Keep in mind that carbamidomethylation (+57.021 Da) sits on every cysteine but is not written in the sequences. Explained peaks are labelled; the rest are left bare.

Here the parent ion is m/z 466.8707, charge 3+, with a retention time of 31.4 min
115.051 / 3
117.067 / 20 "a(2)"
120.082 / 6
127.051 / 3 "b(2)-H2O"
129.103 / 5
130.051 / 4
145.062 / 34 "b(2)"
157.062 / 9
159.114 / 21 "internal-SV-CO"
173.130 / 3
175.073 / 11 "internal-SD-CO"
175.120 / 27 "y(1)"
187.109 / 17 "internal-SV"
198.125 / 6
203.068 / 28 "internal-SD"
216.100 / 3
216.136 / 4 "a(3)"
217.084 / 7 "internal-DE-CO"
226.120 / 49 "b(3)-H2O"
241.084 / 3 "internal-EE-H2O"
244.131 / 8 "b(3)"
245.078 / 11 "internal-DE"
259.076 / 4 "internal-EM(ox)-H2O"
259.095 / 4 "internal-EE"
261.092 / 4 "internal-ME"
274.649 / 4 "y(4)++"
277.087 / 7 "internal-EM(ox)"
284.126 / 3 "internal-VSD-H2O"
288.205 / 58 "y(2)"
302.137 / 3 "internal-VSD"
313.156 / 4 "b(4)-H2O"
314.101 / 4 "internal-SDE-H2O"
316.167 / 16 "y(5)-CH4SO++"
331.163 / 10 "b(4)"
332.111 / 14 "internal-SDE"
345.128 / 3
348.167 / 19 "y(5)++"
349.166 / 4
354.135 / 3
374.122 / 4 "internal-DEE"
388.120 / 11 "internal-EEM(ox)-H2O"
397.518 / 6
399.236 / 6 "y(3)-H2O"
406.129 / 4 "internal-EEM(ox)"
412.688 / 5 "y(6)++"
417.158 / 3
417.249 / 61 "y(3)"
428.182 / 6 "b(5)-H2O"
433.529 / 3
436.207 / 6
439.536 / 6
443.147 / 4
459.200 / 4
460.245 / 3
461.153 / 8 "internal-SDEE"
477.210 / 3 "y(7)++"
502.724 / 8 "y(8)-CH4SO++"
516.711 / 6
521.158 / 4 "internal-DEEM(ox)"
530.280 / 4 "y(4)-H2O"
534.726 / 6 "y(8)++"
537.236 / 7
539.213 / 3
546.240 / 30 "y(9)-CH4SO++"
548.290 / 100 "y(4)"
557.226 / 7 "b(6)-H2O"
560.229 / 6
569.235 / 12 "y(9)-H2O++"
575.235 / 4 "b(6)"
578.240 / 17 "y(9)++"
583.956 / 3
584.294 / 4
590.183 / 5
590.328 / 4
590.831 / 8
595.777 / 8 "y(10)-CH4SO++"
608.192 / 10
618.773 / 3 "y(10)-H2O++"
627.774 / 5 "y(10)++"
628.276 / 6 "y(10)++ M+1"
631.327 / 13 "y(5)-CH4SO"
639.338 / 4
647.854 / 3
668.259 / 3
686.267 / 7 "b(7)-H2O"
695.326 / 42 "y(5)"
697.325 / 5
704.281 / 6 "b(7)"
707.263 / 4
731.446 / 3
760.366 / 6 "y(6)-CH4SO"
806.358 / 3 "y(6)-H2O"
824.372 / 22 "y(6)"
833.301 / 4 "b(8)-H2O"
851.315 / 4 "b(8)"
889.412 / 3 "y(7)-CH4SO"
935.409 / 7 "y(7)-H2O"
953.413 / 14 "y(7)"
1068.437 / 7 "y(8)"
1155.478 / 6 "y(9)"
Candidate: GSVSDEEM(ox)MELR
Estimated probability: 0.99
PTMs: oxidation on M8
Precursor error: +7.1 ppm
Intensity explained: 84%
Cleavages seen: 10 of 11
Protein match: Plastin-2 (LCP1, P13796)
Neutral mass: 1397.590 Da
Residues the ladder does not order: G1-S2

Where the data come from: The sample originates from Homo sapiens. The protein sample was treated with trypsin for digestion. Fragmentation was carried out by HCD.